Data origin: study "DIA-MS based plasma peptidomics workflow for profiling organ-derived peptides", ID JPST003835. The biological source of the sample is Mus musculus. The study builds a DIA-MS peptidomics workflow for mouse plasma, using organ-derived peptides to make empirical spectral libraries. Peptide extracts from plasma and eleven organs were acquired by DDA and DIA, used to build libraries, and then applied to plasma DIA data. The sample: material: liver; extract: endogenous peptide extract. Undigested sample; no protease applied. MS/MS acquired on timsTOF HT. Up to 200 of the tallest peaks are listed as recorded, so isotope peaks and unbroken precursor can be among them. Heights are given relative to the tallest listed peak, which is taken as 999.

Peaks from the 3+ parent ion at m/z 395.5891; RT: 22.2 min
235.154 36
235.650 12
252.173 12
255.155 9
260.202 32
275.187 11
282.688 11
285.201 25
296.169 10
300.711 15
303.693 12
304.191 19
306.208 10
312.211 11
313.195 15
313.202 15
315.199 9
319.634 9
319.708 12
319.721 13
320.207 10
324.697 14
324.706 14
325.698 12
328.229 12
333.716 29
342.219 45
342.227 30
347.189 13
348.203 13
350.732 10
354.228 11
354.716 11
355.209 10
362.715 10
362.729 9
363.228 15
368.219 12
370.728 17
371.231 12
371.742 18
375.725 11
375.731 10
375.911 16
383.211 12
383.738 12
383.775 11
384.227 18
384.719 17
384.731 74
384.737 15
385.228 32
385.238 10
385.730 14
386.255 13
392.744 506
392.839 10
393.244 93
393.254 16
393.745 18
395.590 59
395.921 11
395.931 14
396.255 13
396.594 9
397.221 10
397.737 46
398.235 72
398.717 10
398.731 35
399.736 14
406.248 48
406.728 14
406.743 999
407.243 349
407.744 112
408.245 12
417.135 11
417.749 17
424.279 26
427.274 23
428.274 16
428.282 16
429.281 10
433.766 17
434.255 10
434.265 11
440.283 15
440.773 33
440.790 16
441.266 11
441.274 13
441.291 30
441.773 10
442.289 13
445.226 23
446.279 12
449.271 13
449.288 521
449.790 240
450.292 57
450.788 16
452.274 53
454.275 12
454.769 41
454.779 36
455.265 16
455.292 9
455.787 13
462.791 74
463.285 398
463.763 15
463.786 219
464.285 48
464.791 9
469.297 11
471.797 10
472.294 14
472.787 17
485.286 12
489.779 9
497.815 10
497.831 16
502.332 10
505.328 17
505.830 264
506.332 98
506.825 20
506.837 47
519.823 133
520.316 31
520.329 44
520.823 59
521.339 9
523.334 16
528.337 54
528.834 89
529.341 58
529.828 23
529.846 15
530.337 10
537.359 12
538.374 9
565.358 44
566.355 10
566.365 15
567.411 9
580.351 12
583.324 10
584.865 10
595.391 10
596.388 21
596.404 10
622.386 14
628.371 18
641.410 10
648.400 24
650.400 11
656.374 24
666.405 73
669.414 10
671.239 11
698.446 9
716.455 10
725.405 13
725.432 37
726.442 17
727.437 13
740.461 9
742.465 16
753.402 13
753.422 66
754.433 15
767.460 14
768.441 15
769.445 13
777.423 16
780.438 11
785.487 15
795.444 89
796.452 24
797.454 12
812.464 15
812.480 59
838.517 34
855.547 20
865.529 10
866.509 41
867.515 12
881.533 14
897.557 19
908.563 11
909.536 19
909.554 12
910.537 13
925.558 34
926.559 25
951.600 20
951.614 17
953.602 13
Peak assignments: 260.202 y2+ +LK | 502.332 y4+ +EL | 716.455 y6+ +LT | 313.195 b3+ +RGV | 469.297 b4+ +R | 235.154 b4++ | 342.219 b6++ +LT | 812.480 b7+ +E | 406.743 b7++ | 925.558 b8+ +L | 463.285 b8++ | 519.823 b9++ +L | 698.446 y6-H2O+ | 855.547 y7-NH3+ | 953.602 y8-H2O+ | 505.830 y9-H2O++ | 296.169 b3-NH3+ | 452.274 b4-NH3+ | 565.358 b5-NH3+ | 282.688 b5-H2O++ | 666.405 b6-NH3+ | 795.444 b7-NH3+ | 397.737 b7-H2O++ | 398.235 b7-NH3++ | 454.275 b8-H2O++ | 454.769 b8-NH3++ | 285.201 a3+ | 395.590 precursor+++ | 313.202 internal GVR | 395.921 precursor+++ M+1 | 396.255 precursor+++ M+2 | 407.243 b7++ M+1 | 407.744 b7++ M+2 | 408.245 b7++ M+3 | 463.786 b8++ M+1 | 464.285 b8++ M+2 | 464.791 b8++ M+3 | 506.332 y9-H2O++ M+1 | 506.837 y9-H2O++ M+2 | 520.329 b9++ M+1 | 566.365 b5-NH3+ M+1 | 796.452 b7-NH3+ M+1 | 797.454 b7-NH3+ M+2 | 926.559 b8+ M+1
Potential peptides:
  RGVRLTELLK | secure, 99%
Mods: none
Chemical formula: C52H97N17O14
Calculated monoisotopic mass: 1183.7401 Da
Error: +4.5 ppm
Bonds covered: 6 of 9
Protein: ATP synthase F(1) complex subunit alpha, mitochondrial (Atp5f1a, Q03265)
Location: 463-472
Taxon: Mus musculus
Order taken from the database: R1-V3, L5-T6